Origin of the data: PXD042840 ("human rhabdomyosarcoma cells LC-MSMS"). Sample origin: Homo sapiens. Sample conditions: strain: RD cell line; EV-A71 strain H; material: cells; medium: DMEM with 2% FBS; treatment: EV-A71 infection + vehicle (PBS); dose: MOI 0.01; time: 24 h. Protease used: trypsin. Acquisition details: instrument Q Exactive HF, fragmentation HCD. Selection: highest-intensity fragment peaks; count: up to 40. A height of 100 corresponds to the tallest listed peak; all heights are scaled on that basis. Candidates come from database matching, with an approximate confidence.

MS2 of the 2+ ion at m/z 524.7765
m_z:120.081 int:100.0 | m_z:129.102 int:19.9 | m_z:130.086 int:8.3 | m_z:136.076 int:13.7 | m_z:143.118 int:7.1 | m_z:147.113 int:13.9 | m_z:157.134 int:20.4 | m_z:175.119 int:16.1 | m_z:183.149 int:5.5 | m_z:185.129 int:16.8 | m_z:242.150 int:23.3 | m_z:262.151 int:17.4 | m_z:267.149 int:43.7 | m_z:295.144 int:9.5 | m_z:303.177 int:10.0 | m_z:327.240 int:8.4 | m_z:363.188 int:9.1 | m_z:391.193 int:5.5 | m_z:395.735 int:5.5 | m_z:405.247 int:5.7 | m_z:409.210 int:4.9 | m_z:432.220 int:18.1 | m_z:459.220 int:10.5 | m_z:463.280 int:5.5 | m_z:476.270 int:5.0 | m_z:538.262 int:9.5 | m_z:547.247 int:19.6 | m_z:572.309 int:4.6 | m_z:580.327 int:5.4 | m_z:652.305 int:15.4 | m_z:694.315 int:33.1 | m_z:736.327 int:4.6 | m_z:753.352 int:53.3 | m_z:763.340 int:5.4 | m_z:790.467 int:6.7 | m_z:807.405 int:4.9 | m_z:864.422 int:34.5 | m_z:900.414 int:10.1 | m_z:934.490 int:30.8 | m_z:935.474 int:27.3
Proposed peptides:
- LAGLFN(+0.98)EQR: secure
Formula: C46H73N13O15
Calculated monoisotopic mass: 1047.5349 Da
Share of listed intensity explained: 44%
Source protein: Hypoxia up-regulated protein 1 (HYOU1, Q9Y4L1)
Location: 283-291
Neutral mass: 1047.538 Da
Annotated peaks:
immonium F	120.081
y7	864.422
y5	694.315
b3	242.150
a2	157.134
y4	547.247
y3	432.220
b2	185.129
y1	175.119
y2	303.177
y6	807.405